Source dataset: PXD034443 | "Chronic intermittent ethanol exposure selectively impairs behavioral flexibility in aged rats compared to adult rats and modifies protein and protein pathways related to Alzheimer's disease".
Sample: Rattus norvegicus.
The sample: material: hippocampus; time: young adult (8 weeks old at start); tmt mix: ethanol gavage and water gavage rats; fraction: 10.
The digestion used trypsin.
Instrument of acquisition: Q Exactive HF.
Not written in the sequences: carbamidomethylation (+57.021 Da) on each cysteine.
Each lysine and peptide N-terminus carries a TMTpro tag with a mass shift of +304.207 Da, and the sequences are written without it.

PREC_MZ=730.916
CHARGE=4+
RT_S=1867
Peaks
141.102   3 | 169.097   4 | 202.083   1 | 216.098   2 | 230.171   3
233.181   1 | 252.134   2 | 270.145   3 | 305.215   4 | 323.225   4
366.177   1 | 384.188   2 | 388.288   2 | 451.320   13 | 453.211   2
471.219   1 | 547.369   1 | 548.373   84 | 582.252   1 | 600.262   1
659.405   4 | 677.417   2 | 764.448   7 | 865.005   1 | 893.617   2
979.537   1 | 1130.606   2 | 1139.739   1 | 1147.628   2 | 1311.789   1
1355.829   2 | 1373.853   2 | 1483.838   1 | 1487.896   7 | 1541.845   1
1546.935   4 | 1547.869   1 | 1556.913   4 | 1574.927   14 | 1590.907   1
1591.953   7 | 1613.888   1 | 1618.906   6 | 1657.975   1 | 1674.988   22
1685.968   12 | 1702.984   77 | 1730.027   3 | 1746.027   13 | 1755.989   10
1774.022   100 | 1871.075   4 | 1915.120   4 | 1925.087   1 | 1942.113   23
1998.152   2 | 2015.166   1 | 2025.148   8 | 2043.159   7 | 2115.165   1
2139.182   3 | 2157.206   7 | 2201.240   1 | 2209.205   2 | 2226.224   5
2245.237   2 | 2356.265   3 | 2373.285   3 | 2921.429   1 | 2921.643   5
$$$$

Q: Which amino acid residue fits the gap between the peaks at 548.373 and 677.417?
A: The match is glutamate (E): gap 129.044, residue mass 129.043.

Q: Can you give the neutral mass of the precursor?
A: In daltons, 2919.635, from (m/z − 1.00728) × 4.

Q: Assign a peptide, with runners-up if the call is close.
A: RKPPTANNSQAPATNSEPK
Estimated confidence: 99%
Other contenders: none close

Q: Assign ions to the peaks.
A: y1 (451.320), y2 (548.373), y3 (677.417), y4 (764.448), y6 (979.537), y8 (1147.628), b2 (893.617), b7 (1373.853), b8 (1487.896), b9 (1574.927), b10 (1702.984), b11 (1774.022), b12 (1871.075), b13 (1942.113), b14 (2043.159), b15 (2157.206), b17 (2373.285), y3-H2O (659.405), y8-NH3 (1130.606), b7-H2O (1355.829), b9-H2O (1556.913), b10-NH3 (1685.968), b13-NH3 (1925.087), b14-H2O (2025.148), b15-H2O (2139.182), b16-H2O (2226.224), b17-NH3 (2356.265), a9 (1546.935), a10 (1674.988), a11 (1746.027), a14 (2015.166), internal-AP-CO (141.102), internal-AP (169.097), internal-NS (202.083), internal-SQ (216.098), internal-PTA-H2O (252.134), internal-PTA (270.145), internal-PTAN (384.188), internal-PATNS (471.219), internal-PATNSE (600.262), cleaved tag (305.215)

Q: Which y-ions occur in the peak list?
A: y1, y2, y3, y4, y6 and y8.

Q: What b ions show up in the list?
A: b2, b7, b8, b9, b10, b11, b12, b13, b14, b15 and b17.